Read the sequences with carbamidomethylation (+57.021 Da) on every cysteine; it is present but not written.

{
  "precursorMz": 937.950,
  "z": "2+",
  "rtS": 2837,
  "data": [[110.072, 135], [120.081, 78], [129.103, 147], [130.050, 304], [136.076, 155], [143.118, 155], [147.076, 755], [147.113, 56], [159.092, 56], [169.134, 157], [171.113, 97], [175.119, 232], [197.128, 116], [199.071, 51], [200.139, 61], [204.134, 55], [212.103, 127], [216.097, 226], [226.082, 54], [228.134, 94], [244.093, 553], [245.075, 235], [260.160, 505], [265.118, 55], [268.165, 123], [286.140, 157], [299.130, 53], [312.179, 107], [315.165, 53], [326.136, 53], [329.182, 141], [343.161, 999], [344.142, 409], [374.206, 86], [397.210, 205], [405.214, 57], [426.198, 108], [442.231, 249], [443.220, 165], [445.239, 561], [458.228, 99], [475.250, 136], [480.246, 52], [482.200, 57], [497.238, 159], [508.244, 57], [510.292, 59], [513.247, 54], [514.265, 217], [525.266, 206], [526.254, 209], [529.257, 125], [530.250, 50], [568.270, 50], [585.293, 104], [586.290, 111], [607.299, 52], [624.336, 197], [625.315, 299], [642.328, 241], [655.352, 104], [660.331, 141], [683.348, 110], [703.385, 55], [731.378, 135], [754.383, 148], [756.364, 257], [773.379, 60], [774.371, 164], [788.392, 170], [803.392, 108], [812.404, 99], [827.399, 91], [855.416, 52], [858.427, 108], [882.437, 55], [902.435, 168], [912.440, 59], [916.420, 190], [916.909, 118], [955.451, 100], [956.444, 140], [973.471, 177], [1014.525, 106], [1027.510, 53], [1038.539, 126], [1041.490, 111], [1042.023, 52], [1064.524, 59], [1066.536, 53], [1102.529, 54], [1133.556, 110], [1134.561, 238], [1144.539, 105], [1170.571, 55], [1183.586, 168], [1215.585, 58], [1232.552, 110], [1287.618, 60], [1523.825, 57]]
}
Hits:
* NEVVSLMQ[Deamidated]ANGAGGATNLQ | 80%
* NEVVSLMQAN[Deamidated]GAGGATNLQ | 10%
* N[Deamidated]EVVSLMQANGAGGATNLQ | 5%
The fragments leave the site open.
From protein: Cyclin-dependent kinase 4 inhibitor C (CDKN2C, P42773)
Protein positions: 150-168
Organism: Homo sapiens
Fragment matches (first sequence): b3 (343.16) | y1 (147.08) | b2 (244.09) | y2 (260.16) | y1-17 (130.05) | b6-17 (625.32) | b7-17 (756.36) | b4 (442.23) | y7-18 (642.33) | a2 (216.10) | b6-18 (624.34) | b9 (973.47) | y9 (788.39) | b8 (902.44) | internal TNL (329.18) | y7 (660.33) | b9-17 (956.44) | y4 (475.25) | y8 (731.38) | b5 (529.26) | y6-17 (586.29) | b11 (1144.54) | y6-18 (585.29) | b9-18 (955.45) | y4-17 (458.23) | internal NL (228.13) | y3 (374.21) | internal NL-28 (200.14) | b7 (773.38) | b12 (1215.59) | b2-18 (226.08) | y12 (1102.53) | a3 (315.17) | b3-17 (326.14)

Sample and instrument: The origin of the sample is Homo sapiens. Method used for fragmentation: HCD.